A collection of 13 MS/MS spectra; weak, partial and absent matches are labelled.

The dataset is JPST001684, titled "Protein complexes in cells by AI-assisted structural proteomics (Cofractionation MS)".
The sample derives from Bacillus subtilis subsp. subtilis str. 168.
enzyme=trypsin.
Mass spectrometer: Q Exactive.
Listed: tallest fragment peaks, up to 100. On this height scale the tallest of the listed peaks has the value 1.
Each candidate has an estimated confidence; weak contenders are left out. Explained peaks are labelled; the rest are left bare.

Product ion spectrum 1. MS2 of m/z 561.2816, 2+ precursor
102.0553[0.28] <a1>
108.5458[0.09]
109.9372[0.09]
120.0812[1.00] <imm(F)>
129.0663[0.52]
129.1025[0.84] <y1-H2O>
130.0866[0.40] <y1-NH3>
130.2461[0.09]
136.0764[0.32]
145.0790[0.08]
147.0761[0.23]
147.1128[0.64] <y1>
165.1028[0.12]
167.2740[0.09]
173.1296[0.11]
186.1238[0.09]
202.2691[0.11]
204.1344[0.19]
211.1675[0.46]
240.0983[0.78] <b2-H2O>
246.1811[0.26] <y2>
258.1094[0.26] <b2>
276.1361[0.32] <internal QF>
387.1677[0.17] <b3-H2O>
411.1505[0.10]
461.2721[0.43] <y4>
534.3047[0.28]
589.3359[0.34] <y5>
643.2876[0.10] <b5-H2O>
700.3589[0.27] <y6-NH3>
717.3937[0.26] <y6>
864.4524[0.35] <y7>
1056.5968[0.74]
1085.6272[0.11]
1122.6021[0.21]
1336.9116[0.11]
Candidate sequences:
* EQFQQSQVK (99%)

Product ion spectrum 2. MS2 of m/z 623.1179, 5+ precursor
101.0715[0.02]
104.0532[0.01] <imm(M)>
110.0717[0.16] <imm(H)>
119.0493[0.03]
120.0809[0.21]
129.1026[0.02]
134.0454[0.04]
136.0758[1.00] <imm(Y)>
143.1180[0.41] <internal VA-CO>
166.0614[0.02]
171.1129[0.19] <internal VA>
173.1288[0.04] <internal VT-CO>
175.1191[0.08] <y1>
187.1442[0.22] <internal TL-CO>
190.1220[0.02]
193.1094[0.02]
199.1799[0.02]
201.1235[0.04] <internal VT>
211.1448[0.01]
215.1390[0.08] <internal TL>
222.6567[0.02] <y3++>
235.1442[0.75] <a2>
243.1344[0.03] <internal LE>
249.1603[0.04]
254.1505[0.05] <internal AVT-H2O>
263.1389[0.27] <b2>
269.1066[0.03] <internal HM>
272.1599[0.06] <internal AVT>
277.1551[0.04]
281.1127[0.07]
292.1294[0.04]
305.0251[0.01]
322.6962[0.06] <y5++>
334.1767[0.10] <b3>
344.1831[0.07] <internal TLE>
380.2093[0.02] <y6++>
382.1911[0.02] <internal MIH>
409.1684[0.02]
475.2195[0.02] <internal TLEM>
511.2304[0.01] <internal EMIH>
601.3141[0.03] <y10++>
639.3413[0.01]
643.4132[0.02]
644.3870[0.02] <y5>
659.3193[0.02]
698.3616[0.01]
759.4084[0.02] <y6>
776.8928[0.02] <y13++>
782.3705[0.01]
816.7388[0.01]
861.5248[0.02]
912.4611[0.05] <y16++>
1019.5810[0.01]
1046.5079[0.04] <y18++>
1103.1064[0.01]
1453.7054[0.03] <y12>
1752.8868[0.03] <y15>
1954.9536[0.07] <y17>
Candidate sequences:
* YVAVTLEMIHMASLVHDDVIDDAELRR (99%)

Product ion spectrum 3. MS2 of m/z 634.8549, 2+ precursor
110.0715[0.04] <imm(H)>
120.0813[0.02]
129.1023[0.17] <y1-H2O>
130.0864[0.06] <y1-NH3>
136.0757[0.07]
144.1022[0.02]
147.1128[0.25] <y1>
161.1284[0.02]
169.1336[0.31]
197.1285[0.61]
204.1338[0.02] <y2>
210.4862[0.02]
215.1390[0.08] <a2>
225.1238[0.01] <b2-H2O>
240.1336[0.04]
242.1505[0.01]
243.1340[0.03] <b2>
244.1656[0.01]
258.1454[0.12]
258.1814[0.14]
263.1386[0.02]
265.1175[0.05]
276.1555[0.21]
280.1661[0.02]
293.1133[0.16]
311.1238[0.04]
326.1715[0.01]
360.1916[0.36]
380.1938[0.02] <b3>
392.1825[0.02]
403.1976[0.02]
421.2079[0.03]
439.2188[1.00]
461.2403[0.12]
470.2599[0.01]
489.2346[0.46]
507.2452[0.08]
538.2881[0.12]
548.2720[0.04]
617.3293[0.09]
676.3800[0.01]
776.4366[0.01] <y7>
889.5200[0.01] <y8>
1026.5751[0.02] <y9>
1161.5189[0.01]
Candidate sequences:
* ELHLLNTMLGK (90%)

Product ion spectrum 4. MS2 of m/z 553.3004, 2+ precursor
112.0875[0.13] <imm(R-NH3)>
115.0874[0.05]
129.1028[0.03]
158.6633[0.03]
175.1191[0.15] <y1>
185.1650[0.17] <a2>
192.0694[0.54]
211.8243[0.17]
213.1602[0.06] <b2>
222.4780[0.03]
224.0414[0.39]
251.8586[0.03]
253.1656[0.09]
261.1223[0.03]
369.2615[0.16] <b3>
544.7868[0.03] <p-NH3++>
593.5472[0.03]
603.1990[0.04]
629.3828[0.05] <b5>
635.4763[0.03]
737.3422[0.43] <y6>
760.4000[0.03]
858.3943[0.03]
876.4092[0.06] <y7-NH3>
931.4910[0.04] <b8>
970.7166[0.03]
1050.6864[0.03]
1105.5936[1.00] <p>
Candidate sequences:
* VLRPYMGNR (99%)

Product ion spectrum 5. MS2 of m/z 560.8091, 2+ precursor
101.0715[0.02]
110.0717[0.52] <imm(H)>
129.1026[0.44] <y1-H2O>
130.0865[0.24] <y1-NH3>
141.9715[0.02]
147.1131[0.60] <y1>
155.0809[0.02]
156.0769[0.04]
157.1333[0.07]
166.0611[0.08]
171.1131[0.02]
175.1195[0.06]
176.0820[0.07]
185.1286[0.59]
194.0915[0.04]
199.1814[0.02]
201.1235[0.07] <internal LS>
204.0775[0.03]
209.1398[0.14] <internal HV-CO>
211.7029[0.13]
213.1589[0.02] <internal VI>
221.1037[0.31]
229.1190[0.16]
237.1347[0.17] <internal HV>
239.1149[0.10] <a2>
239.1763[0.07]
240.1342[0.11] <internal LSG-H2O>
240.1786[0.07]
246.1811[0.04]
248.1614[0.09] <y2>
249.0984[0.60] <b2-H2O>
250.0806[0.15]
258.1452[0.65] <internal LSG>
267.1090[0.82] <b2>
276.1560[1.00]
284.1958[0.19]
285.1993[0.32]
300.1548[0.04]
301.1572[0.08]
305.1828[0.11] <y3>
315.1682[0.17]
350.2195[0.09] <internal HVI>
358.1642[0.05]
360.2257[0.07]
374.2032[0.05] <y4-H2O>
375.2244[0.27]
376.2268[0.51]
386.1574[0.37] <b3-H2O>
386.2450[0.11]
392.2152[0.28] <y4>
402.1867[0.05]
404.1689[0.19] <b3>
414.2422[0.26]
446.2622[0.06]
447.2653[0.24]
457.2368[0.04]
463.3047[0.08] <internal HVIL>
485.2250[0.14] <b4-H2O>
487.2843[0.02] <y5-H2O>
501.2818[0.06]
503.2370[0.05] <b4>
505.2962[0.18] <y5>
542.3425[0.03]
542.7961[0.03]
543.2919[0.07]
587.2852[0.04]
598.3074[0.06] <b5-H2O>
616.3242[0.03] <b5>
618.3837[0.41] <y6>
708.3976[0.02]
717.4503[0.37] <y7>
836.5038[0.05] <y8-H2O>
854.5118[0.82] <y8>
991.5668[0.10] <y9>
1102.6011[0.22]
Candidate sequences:
* EHHVILSGTK (99%)

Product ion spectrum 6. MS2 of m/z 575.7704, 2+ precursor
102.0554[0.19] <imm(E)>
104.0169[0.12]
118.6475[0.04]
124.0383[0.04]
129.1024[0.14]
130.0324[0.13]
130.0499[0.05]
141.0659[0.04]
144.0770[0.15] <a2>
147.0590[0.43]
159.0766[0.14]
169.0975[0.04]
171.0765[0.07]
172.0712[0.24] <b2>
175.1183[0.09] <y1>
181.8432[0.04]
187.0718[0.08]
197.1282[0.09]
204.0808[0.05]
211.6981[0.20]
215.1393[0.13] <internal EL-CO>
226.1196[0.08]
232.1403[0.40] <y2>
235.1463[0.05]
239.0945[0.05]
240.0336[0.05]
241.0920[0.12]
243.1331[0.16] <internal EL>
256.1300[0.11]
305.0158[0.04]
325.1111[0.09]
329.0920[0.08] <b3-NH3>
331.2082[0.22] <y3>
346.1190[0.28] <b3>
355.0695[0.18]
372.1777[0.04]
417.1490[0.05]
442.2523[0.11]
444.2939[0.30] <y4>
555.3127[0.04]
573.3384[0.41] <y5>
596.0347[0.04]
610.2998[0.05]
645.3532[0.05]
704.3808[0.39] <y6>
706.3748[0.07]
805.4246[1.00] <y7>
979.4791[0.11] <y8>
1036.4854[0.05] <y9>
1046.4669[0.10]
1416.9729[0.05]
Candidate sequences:
* NGC[+71.0371]TMELVGR (90%)

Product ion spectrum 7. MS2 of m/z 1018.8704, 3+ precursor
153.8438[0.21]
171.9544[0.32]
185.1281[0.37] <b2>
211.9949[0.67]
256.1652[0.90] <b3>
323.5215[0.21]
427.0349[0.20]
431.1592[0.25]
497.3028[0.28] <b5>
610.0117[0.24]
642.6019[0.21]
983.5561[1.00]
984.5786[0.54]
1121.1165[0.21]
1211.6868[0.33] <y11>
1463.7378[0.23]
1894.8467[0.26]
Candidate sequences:
* ALAIQPELM[Oxidation]LFDEPTSALDPELVGEVLK (60%)

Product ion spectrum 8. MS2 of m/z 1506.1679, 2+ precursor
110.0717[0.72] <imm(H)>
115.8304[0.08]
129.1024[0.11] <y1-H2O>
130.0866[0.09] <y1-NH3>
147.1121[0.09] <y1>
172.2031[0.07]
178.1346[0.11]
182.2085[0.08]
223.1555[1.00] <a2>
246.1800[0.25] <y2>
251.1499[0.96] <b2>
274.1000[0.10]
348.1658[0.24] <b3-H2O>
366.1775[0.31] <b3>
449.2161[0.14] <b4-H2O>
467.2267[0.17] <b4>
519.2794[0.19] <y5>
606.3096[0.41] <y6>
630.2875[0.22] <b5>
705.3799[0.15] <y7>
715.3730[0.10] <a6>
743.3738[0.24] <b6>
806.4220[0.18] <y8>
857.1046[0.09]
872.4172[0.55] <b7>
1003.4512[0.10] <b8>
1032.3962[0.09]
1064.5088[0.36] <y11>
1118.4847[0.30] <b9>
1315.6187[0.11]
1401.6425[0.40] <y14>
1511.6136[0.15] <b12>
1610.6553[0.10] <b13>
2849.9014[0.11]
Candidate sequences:
* HIDTYLEMDFMDVSSYGNSTVSSGEVK (99%)

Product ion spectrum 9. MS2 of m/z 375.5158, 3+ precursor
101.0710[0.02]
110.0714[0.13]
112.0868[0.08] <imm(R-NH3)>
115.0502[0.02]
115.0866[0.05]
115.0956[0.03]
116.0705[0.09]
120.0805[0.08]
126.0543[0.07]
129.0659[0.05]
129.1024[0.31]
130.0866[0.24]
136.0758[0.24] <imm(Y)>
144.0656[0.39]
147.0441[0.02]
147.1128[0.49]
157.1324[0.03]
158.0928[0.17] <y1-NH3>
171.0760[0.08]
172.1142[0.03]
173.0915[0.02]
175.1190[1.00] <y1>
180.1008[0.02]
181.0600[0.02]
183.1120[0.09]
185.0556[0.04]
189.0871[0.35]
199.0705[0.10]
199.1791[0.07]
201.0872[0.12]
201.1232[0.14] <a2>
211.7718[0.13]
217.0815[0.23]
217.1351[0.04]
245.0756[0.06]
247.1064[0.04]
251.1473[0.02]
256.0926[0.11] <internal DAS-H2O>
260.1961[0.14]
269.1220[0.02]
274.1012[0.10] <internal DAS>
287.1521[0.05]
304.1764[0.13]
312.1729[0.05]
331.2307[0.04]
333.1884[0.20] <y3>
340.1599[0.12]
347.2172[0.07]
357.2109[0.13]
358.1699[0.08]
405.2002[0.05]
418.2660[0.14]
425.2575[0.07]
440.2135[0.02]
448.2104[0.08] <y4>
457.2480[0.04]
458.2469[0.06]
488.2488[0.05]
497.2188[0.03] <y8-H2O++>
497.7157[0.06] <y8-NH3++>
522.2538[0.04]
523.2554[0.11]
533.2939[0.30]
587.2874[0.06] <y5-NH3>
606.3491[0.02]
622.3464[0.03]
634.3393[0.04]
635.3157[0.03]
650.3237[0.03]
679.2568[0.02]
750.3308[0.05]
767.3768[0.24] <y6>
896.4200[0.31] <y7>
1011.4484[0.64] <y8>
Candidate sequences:
* LDEYRDASR (99%)

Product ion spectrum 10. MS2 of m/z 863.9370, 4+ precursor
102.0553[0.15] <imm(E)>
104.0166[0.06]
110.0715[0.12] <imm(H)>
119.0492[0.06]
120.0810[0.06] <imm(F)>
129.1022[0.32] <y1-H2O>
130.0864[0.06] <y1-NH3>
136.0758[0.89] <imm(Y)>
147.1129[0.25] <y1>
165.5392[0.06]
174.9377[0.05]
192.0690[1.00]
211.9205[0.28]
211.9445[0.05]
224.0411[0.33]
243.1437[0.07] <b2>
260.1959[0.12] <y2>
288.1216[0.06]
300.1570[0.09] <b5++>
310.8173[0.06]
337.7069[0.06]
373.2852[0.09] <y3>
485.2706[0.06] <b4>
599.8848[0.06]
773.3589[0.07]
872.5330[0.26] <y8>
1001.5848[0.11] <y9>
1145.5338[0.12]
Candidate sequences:
* NKLENAKTETIAHC[+71.0371]EFTTGEYEGTEVILLK (90%)

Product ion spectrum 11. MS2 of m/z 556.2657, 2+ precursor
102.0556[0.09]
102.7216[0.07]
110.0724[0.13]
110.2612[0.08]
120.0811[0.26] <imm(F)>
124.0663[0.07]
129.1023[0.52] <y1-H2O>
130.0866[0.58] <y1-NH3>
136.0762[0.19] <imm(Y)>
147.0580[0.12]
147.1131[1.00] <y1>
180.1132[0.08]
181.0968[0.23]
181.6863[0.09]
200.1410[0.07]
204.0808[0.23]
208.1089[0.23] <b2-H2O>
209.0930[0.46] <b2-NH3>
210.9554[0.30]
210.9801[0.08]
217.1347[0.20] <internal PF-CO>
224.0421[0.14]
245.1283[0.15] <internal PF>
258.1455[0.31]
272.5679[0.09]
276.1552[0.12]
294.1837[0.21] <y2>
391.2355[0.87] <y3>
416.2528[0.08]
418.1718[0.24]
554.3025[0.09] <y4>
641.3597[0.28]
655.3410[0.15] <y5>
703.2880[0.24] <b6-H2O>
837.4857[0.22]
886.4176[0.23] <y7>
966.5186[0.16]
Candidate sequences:
* QPGC[+71.0371]TYPFK (90%)

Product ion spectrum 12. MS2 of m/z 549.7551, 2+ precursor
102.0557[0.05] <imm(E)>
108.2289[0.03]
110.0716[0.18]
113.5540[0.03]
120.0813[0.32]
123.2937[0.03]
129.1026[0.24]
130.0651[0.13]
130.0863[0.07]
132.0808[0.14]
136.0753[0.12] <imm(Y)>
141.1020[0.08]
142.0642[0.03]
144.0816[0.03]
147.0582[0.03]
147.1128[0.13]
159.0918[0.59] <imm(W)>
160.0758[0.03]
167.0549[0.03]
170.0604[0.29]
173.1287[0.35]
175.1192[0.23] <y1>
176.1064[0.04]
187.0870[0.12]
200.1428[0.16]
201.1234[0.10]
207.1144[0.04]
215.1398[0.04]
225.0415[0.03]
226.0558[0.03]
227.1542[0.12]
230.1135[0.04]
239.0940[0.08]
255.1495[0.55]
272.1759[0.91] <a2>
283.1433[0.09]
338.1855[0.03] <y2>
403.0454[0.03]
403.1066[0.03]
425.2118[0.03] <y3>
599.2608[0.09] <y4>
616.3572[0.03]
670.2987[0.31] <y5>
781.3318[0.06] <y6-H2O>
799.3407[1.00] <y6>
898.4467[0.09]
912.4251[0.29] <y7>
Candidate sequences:
* WIEAC[+71.0371]SYR (90%)

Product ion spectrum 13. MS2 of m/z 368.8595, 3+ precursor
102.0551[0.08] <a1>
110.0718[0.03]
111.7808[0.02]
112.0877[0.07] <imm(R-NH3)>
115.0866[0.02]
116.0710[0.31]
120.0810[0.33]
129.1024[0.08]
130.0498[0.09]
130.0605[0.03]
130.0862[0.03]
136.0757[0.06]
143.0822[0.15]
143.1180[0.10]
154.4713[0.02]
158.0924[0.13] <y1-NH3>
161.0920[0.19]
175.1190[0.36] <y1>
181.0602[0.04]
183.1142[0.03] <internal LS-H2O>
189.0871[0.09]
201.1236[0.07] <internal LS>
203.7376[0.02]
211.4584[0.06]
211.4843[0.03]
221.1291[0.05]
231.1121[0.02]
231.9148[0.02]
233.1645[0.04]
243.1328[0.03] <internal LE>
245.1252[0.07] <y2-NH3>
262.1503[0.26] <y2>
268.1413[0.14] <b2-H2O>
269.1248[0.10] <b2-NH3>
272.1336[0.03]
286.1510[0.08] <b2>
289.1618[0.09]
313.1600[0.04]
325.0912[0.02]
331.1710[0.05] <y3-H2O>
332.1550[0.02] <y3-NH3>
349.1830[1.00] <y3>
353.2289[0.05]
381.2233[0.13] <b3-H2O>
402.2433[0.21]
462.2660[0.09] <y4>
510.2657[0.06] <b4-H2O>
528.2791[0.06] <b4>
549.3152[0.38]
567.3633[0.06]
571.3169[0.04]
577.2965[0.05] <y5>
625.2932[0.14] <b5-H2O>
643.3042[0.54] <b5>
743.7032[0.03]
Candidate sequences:
* ERLEDLSSR (99%)